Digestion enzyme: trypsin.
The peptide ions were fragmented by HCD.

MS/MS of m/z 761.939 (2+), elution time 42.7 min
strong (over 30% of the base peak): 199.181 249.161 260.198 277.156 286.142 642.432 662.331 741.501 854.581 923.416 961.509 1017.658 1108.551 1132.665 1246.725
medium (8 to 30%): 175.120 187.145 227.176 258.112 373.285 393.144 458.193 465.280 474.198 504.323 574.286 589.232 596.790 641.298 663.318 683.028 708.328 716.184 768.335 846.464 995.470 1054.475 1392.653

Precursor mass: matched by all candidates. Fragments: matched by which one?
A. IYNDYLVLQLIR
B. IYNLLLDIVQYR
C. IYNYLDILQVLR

Answer: A

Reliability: confident, 99%
Peak assignments: 175.120 y1, 249.161 a2, 277.156 b2, 393.144 internal YND, 642.432 y5, 741.501 y6, 854.581 y7, 1017.658 y8, 1132.665 y9, 1246.725 y10